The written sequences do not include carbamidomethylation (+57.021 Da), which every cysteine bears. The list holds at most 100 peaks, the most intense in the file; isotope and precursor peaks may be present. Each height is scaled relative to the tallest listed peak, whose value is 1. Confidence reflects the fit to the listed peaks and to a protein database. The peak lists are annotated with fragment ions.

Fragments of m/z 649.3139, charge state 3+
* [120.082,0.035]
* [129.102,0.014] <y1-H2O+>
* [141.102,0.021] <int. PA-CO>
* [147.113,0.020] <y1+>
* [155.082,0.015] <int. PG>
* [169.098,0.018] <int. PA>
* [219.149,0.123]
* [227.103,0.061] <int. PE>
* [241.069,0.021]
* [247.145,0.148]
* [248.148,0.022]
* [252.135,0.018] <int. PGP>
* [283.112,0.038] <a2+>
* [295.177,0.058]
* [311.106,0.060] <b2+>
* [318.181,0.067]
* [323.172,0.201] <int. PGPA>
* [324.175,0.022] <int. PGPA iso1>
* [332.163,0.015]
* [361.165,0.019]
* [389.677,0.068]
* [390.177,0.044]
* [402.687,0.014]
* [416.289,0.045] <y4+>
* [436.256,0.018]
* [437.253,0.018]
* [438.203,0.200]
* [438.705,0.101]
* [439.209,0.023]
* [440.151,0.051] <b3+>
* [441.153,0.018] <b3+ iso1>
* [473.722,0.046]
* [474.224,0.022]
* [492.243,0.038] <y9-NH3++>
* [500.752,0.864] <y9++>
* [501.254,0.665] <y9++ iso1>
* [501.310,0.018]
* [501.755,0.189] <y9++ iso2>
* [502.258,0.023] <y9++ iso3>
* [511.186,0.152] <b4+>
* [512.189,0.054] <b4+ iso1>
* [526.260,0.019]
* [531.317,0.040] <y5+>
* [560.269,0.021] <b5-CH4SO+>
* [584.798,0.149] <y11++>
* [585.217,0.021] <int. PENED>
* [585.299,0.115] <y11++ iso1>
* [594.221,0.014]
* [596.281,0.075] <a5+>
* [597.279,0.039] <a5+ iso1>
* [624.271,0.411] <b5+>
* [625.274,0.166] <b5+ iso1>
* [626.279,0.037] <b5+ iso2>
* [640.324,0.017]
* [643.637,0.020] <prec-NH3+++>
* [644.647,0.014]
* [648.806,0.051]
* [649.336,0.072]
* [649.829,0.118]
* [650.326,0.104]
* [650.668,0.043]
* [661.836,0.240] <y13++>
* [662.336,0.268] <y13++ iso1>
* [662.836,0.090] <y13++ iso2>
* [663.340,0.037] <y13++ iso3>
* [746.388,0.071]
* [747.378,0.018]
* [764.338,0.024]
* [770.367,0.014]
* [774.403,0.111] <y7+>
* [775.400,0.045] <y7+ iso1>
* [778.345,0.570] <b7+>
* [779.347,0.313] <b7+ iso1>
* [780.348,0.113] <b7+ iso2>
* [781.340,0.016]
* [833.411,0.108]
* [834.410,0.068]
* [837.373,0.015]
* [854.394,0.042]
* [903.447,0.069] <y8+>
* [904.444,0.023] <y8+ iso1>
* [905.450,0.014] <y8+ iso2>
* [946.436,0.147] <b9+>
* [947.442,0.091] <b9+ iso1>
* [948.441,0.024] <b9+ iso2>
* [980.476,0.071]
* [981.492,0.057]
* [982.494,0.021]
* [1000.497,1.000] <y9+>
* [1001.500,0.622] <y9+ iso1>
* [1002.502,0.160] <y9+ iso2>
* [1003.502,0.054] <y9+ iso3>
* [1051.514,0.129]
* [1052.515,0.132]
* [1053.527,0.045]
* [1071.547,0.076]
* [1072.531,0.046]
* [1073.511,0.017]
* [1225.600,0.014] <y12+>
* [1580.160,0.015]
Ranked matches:
* M(ox)YEALPGPAPENEDGLVK (confidence 0.99)
Modifications: oxidation on M1
Elemental formula: C85H132N20O30S
Theoretical neutral mass: 1944.9139 Da
Precursor error: +3.1 ppm
Explained intensity: 75%
Cleavages seen: 12 of 17
Protein: PiggyBac transposable element-derived protein 1 (PGBD1, Q96JS3)
Residues: 1-18
Taxon: Homo sapiens
Observed mass: 1944.920 Da

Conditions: organism=Homo sapiens. Peptides were produced with trypsin as the protease. Method used for fragmentation: HCD.